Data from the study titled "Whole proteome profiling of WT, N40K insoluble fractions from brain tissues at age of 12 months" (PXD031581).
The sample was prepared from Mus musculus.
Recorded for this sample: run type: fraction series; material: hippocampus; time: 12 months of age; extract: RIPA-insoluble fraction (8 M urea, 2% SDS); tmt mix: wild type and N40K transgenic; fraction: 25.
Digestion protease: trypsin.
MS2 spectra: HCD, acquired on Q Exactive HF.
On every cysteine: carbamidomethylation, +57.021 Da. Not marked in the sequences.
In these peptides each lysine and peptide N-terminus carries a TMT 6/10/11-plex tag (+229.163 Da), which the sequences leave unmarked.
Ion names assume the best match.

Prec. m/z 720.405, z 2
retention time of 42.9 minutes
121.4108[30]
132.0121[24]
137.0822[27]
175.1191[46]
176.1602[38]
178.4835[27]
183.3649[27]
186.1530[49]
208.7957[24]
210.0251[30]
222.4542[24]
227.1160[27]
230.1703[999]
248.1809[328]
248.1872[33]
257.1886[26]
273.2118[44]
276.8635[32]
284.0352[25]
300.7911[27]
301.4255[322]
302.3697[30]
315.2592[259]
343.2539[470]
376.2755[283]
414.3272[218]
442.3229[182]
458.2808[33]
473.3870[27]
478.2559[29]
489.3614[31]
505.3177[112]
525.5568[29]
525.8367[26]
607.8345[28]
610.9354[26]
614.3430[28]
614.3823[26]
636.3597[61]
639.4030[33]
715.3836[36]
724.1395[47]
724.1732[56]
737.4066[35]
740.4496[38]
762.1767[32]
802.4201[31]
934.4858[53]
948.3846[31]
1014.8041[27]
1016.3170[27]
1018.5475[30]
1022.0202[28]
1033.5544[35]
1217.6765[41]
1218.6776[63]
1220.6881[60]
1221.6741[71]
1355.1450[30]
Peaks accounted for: 376.28 y(1) +K, 505.32 y(2) +E, 636.36 y(3) +M, 737.41 y(4) +T, 343.25 b(1) +L, 442.32 b(2) +V, 934.49 y(6)-CH4SO, 1033.55 y(7)-CH4SO, 639.40 b(4)-CH4SO, 740.45 b(5)-CH4SO, 315.26 a(1), 414.33 a(2), 230.17 cleaved tag
Top candidate: LVM[+15.9949]NTMEK
Est. probability: 0.99
Mods: oxidation on M3
Chemical formula: C56[13C]8H112N12[15N]2O18S2
Monoisotopic mass: 1438.7930 Da
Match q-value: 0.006
Source protein: Protein unc-13 homolog A (Unc13a, Q4KUS2)
Order taken from the database: M3-N4